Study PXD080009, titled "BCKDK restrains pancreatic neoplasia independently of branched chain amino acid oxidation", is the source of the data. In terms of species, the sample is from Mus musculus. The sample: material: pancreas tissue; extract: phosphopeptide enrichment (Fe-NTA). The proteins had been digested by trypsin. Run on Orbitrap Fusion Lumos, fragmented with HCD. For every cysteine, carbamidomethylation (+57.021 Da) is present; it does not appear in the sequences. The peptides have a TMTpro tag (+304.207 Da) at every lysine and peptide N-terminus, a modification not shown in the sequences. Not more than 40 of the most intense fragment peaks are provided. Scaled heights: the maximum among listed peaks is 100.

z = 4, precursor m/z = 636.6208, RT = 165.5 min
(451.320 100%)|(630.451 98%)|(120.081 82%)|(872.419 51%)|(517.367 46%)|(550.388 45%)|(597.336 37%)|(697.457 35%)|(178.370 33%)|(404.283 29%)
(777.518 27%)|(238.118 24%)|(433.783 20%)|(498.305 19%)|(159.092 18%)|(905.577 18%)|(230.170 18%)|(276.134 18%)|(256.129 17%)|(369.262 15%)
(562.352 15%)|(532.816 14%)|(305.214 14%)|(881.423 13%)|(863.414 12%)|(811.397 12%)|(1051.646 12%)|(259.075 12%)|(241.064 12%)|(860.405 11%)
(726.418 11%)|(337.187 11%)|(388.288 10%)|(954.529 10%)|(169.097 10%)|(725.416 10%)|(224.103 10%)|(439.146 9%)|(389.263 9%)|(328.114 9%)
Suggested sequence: VLIFQEESEIPASVFVK
Reliability: 99%
Next best: nothing close
Mods: only the fixed ones
Molecular formula: C107[13C]14H193N21[15N]4O33
Monoisotopic mass: 2542.4544 Da
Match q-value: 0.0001
Protein's organism: Mus musculus
Measured neutral mass: 2542.454 Da
Order not fixed by the main ion series: E6-I10, P11-V14
Fragment ions:
(451.320 100%) "y_1"|(630.451 98%) "b_3"|(120.081 82%) "immonium F"|(872.419 51%) "unassigned"|(517.367 46%) "b_2"|(550.388 45%) "y_2"|(597.336 37%) "unassigned"|(697.457 35%) "y_3"|(178.370 33%) "unassigned"|(404.283 29%) "b_1"
(777.518 27%) "b_4"|(238.118 24%) "internal-PAS-H2O"|(433.783 20%) "unassigned"|(498.305 19%) "unassigned"|(159.092 18%) "unassigned"|(905.577 18%) "b_5"|(230.170 18%) "unassigned"|(276.134 18%) "internal-FQ"|(256.129 17%) "internal-PAS"|(369.262 15%) "unassigned"
(562.352 15%) "unassigned"|(532.816 14%) "unassigned"|(305.214 14%) "intact tag"|(881.423 13%) "unassigned"|(863.414 12%) "unassigned"|(811.397 12%) "unassigned"|(1051.646 12%) "y_7"|(259.075 12%) "unassigned"|(241.064 12%) "unassigned"|(860.405 11%) "unassigned"
(726.418 11%) "unassigned"|(337.187 11%) "unassigned"|(388.288 10%) "unassigned"|(954.529 10%) "unassigned"|(169.097 10%) "internal-PA"|(725.416 10%) "unassigned"|(224.103 10%) "unassigned"|(439.146 9%) "unassigned"|(389.263 9%) "unassigned"|(328.114 9%) "unassigned"